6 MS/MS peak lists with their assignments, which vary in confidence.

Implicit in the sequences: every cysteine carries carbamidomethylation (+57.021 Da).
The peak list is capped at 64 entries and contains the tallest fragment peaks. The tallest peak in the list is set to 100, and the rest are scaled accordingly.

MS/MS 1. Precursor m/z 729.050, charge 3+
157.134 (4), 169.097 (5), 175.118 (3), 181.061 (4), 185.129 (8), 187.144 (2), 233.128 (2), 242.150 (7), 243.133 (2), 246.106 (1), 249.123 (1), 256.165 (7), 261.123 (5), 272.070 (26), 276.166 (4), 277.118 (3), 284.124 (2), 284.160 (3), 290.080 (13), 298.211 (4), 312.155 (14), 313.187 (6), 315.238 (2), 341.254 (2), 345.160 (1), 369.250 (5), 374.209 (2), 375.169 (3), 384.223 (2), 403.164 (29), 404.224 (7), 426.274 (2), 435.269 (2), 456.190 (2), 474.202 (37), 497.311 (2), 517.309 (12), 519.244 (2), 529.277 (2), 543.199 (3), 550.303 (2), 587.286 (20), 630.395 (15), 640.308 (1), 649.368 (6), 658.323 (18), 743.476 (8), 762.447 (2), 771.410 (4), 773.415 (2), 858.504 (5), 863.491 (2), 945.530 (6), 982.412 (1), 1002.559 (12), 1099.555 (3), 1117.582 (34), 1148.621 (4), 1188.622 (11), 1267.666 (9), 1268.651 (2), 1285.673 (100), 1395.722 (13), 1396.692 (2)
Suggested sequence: FELELSSIDPSTTLVDFLR with an M+3 precursor [good, 90%]
PTMs: none
Explained intensity: 5%
Bonds covered: 9 of 18
Stretches of unproven order: F1-E2, L3-E4, L5-D9, P10-T12, F17-L18
Explained peaks:
649.368 → y5
1148.621 → y10
175.118 → y1
277.118 → b2
863.491 → y7
550.303 → y4
762.447 → y6
435.269 → y3
519.244 → b4
249.123 → a2

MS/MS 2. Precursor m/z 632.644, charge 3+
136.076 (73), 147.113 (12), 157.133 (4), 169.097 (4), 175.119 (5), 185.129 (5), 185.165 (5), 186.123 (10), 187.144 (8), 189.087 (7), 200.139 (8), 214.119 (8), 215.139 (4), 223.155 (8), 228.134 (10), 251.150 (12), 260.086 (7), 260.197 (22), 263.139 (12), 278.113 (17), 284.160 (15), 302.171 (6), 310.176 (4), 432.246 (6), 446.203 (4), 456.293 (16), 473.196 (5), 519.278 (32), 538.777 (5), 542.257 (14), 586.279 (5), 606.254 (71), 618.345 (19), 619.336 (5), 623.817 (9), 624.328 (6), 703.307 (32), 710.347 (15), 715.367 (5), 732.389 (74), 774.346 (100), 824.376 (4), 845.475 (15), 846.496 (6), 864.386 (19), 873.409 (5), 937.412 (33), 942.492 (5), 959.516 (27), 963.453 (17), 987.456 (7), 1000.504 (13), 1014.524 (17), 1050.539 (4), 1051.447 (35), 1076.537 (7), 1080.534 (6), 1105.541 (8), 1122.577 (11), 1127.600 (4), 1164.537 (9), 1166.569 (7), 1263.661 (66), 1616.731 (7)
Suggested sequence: KM[+15.9949]NSD[+14.0157]PAYNINVSGDIK [tentative, 45%]; alternatively K[+14.0157]M[+15.9949]NSDPAYNINVSGDIK [tentative, 40%]
Positional isomers that this scan does not fully resolve.
Explained peaks (top candidate):
774.346 → b7
732.389 → y7
136.076 → Y immonium
606.254 → b5
1051.447 → b9
937.412 → b8
703.307 → b6
519.278 → y5
959.516 → y9
260.197 → y2
618.345 → y6
278.113 → internal-YN
710.347 → b7-CH4SO
845.475 → y8
542.257 → b5-CH4SO
147.113 → y1
1122.577 → y10
228.134 → internal-NI
186.123 → internal-NV-CO
1164.537 → b10
214.119 → internal-NV
200.139 → internal-NI-CO
987.456 → b9-CH4SO
260.086 → internal-SGD
432.246 → y4
942.492 → y9-NH3
873.409 → b8-CH4SO
715.367 → y7-NH3
446.203 → internal-PAYN
169.097 → internal-PA

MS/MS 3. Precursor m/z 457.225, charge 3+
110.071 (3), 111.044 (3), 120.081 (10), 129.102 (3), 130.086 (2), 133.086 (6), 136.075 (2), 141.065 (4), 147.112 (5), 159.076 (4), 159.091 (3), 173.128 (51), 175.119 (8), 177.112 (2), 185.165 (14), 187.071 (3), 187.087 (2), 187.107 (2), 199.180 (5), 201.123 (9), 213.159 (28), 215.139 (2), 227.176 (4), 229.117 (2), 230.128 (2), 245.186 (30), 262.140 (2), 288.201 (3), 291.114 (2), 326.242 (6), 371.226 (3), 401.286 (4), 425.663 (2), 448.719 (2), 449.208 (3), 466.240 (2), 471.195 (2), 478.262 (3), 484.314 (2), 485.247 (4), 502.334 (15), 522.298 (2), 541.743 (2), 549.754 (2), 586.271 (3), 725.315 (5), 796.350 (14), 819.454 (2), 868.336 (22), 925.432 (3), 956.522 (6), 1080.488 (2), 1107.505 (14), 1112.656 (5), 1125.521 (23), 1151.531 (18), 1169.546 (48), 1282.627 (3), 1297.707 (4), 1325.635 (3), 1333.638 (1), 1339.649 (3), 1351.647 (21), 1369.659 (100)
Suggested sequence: SIAESGGIDTLLR with a calcium ion in place of two protons (+37.947 Da) (unlocalised) [good, 90%]
Explained peaks:
1369.659 → parent
173.128 → a2
1169.546 → y11
868.336 → b9
1151.531 → y11-H2O
502.334 → y4
201.123 → b2
175.119 → y1
401.286 → y3
1282.627 → y12
288.201 → y2
549.754 → y10 2+
1080.488 → y10-H2O

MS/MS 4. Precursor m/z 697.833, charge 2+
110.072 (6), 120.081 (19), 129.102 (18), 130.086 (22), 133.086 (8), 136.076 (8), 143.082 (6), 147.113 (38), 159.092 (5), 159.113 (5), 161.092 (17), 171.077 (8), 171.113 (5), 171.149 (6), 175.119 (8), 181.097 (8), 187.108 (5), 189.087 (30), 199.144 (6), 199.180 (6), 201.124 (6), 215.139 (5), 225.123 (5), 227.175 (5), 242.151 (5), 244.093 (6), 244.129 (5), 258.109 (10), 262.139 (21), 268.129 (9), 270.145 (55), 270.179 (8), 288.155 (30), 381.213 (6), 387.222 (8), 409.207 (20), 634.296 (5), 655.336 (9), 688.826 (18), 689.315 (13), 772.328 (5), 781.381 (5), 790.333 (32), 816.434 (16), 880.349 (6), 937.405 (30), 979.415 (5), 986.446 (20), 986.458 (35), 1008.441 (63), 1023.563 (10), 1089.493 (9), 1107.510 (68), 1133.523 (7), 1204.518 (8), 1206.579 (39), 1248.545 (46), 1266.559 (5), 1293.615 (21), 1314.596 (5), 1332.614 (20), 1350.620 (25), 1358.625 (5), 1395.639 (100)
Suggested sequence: TSVVAFPFDFDK, carrying a sodium ion in place of a proton (+21.982 Da) at an undetermined site [good, 90%]
Explained peaks:
1107.510 → y9
1008.441 → y8
270.145 → b3-H2O
1248.545 → b11
1206.579 → y10
147.113 → y1
986.458 → b9
790.333 → y6
189.087 → b2
288.155 → b3
937.405 → y7
130.086 → y1-NH3
262.139 → y2
1293.615 → y11
409.207 → y3
120.081 → F immonium
129.102 → y1-H2O
688.826 → parent-H2O 2+
161.092 → a2
689.315 → parent-NH3 2+
1089.493 → y9-H2O
171.077 → b2-H2O
270.179 → internal-VVA
387.222 → b4
1133.523 → b10
171.149 → internal-VV-CO
199.144 → internal-VV
187.108 → internal-SV
171.113 → internal-VA
244.129 → y2-H2O
772.328 → y6-H2O
159.113 → internal-SV-CO

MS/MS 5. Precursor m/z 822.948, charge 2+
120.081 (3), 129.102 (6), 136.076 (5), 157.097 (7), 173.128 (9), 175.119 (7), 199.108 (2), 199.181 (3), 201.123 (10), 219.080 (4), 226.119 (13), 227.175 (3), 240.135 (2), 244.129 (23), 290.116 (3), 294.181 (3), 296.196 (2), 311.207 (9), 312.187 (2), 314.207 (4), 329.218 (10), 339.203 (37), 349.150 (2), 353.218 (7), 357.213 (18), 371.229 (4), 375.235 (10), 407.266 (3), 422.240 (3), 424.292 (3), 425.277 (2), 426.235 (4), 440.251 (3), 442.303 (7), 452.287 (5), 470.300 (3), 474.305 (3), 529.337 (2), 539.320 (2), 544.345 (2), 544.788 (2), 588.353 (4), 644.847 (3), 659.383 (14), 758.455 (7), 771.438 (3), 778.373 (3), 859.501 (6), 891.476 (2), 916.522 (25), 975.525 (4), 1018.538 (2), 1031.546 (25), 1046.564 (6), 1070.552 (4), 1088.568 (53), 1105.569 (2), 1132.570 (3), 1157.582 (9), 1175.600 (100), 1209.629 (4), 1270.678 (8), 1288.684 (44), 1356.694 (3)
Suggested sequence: GVSILSGN[+0.9840]GTVANVSLR [firm, 99%]
PTMs: deamidation on N8
Explained intensity: 81%
Bonds covered: 13 of 16
Stretches of unproven order: G1-V2, A12-N13, S15-L16
Explained peaks:
1175.600 → y12
1088.568 → y11
1288.684 → y13
339.203 → b4-H2O
916.522 → y9
1031.546 → y10
244.129 → b3
357.213 → b4
659.383 → y6
226.119 → b3-H2O
375.235 → y3
329.218 → a4
201.123 → internal-SI
1157.582 → y12-H2O
173.128 → internal-SI-CO
442.303 → a5
175.119 → y1
758.455 → y7
157.097 → b2
859.501 → y8
129.102 → a2
452.287 → b5-H2O
371.229 → internal-ILSG
314.207 → internal-SIL
1070.552 → y11-H2O
199.181 → internal-IL-CO
227.175 → internal-IL
474.305 → y4
470.300 → b5
644.847 → y13 2+
296.196 → internal-SIL-H2O
539.320 → b6-H2O
544.788 → y11 2+

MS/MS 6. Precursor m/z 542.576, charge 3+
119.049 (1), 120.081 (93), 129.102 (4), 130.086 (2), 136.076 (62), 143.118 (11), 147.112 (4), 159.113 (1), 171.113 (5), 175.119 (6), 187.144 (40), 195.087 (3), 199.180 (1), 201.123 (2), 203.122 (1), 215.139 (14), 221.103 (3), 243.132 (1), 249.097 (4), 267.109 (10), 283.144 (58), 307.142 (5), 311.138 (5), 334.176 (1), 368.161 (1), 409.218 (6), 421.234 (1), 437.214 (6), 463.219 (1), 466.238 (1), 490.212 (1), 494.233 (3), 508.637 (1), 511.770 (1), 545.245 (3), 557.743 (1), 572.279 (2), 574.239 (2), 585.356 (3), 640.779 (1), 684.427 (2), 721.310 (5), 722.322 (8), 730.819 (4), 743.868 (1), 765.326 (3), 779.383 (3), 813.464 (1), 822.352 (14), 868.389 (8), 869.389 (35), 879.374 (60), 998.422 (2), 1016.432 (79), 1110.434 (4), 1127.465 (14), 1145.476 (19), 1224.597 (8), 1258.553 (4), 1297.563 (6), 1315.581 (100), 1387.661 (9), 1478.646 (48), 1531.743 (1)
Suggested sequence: FYGIEHGGGYD[-18.0106]SWR [fair, 75%]; alternatively FYGIEHGGGYDS[-18.0106]WR [speculative, 10%]
Positional isomers that this scan does not fully resolve.
Explained peaks (top candidate):
1315.581 → y12
120.081 → F immonium
1016.432 → y9
136.076 → Y immonium
879.374 → y8
283.144 → a2
1478.646 → y13
1145.476 → y10
822.352 → y7
215.139 → internal-IE-CO
1127.465 → y10-H2O
143.118 → internal-GI-CO
267.109 → internal-EH
1297.563 → y12-H2O
175.119 → y1
437.214 → internal-GIEH
311.138 → b2
171.113 → internal-GI
249.097 → internal-EH-H2O
730.819 → y13-H2O 2+
1258.553 → y11
545.245 → y4
765.326 → y6
195.087 → internal-HG
998.422 → y9-H2O
463.219 → internal-YGIE
368.161 → b3
334.176 → internal-YGI
243.132 → internal-IE

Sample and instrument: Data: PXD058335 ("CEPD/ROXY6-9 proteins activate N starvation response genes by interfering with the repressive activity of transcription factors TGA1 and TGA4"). The sample comes from Arabidopsis thaliana. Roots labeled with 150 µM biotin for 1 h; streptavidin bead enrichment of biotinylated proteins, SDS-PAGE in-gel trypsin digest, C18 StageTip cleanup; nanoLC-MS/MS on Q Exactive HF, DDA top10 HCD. Cleaved with trypsin. Acquisition instrument: Q Exactive HF. Charge deconvolution was applied to those fragments whose charge was readable.